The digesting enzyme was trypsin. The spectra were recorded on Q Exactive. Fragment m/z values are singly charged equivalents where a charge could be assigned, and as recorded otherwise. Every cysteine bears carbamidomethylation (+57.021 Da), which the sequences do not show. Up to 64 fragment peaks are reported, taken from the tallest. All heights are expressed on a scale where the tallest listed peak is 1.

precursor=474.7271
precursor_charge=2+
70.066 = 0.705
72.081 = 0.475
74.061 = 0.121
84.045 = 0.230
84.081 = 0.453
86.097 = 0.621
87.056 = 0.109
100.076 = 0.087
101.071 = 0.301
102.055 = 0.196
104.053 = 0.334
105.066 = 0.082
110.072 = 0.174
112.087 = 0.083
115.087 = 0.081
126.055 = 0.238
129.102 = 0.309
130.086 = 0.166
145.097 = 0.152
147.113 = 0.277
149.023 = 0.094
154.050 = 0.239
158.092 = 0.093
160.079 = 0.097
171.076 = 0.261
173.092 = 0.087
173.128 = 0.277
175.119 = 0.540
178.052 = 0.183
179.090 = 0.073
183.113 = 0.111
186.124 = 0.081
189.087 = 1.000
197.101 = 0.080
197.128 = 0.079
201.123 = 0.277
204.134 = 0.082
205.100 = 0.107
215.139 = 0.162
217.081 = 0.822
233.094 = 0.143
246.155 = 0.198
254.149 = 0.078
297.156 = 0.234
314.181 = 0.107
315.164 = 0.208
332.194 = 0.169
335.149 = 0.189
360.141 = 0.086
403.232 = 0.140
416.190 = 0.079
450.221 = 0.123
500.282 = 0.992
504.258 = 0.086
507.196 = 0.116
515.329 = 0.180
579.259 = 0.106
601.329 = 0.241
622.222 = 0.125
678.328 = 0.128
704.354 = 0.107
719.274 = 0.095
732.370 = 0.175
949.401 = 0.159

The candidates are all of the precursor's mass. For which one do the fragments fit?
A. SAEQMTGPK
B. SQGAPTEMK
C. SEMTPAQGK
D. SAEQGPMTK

(C)
Matched b and y ions stand at 1 for A, 1 for B, 8 for C and 1 for D.

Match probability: 0.99
What each peak is: 70.066 is immonium P; 74.061 is immonium T; 84.045 is immonium E-H2O; 84.081 is immonium K-NH3; 101.071 is immonium Q; 102.055 is immonium E; 104.053 is immonium M; 129.102 is y1-H2O; 130.086 is y1-NH3; 147.113 is y1; 186.124 is y2-H2O; 189.087 is a2; 204.134 is y2; 217.081 is b2; 297.156 is internal PAQ; 314.181 is y3-H2O; 315.164 is y3-NH3; 332.194 is y3; 403.232 is y4; 500.282 is y5; 601.329 is y6; 732.370 is y7